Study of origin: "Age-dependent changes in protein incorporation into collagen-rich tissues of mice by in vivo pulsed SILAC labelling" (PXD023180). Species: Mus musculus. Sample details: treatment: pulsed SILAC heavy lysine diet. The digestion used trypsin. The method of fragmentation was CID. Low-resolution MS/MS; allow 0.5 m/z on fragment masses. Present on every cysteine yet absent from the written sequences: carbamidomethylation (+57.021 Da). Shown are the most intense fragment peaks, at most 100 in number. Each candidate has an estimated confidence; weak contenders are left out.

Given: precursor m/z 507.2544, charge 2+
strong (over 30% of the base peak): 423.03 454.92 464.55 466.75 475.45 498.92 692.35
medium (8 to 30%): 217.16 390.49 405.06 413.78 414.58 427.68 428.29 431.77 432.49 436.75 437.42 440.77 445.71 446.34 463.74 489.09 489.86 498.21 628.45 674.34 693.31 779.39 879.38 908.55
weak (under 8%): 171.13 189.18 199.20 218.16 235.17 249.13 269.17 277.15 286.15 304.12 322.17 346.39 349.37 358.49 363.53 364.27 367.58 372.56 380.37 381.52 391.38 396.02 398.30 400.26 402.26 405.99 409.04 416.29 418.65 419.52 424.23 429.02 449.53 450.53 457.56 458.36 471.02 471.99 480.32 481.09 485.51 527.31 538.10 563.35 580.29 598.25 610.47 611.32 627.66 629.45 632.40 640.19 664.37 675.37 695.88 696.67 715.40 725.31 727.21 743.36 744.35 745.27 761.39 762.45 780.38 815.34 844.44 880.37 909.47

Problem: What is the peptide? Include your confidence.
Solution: K[+6.0201]K[+6.0201]M[+15.9949]FESES (prob. 99%)

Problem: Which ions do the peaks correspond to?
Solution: 235.17 y2, 322.17 y3, 598.25 y5, 879.38 y7, 269.17 b2, 416.29 b3, 563.35 b4, 692.35 b5, 779.39 b6, 908.55 b7, 454.92 b7²⁺, 217.16 y2-H2O, 304.12 y3-H2O, 580.29 y5-H2O, 727.21 y6-H2O, 398.30 b3-H2O, 674.34 b5-H2O, 761.39 b6-H2O, 498.21 p-H2O²⁺, 693.31 b5 isotope, 780.38 b6 isotope, 880.37 y7 isotope, 909.47 b7 isotope

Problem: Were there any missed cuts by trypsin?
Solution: No, none.